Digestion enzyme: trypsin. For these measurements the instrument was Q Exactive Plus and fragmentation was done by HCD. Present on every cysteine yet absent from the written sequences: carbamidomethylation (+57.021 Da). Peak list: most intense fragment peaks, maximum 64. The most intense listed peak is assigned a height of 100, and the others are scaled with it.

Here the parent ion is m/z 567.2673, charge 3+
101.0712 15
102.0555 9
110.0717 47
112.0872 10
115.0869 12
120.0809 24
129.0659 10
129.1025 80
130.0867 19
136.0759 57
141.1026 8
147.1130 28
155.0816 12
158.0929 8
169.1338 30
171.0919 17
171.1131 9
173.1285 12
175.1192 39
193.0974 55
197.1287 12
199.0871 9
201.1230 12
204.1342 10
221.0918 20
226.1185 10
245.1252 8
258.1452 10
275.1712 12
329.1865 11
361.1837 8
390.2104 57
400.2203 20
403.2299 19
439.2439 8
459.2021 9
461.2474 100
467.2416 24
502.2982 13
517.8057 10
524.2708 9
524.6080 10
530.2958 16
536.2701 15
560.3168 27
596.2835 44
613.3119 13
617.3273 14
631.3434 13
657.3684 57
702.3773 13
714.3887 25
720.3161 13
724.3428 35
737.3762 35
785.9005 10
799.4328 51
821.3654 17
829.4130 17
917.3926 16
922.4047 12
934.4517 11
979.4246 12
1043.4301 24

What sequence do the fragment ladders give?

The neutral mass of the precursor (m/z 567.2673, 3+) is 1698.780 Da.

y series | from C-terminus | start H2O + H+ (19.018):
y1 175.1192: +156.1014 = R
y ion 390.2104: +215.0912 = a gap, perhaps N + T, or Q + S
y ion 461.2474: +71.0370 = A
y ion 560.3168: +99.0694 = V
y ion 657.3684: +97.0516 = P
y ion 714.3887: +57.0203 = G
y ion 829.4130: +115.0243 = a mass that would fit D
Remaining mass between the last y ion and MH+: 870.37 = an unread stretch

b ladder from the N-terminus, baseline proton = 1.007:
b ion 467.2416: +466.2343 = an unread stretch
b ion 596.2835: +129.0419 = E
b ion 724.3428: +128.0593 = Q
b ion 1043.4301: +319.0873 = an unread stretch

b 724.3428 plus y 829.4130 differs from the neutral mass plus two protons by 147.04 = M(+15.99)

Sequence with mass gaps: <466.2343>EQM[Oxidation]<115.0243>GPVA<215.0912>R.

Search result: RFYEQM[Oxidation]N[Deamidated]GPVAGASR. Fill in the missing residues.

- RFY: calculated 466.233, observed 466.2343
- N[Deamidated]: calculated 115.027, observed 115.0243
- GAS: calculated 215.091, observed 215.0912
Calculated mass 1698.778 Da; observed 1698.780 Da.

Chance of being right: 0.99
What each peak is: {"y1 +R": 175.1192, "y4 +GAS": 390.2104, "y5 +A": 461.2474, "y6 +V": 560.3168, "y7 +P": 657.3684, "y7(2+)": 329.1865, "y8 +G": 714.3887, "y9 +N[Deamidated]": 829.4130, "b3 +RFY": 467.2416, "b4 +E": 596.2835, "b5 +Q": 724.3428, "b8 +M[Oxidation]N[Deamidated]G": 1043.4301, "y1-NH3": 158.0929, "y2-NH3": 245.1252, "b7-CH4SO": 922.4047, "b8-CH4SO": 979.4246, "a3": 439.2439, "internal AG": 129.0659, "internal GP": 155.0816, "internal PV-CO": 169.1338, "internal VA": 171.1131, "internal PV": 197.1287, "imm. Q": 101.0712, "imm. E": 102.0555, "imm. R-NH3": 112.0872, "imm. F": 120.0809, "imm. Y": 136.0759}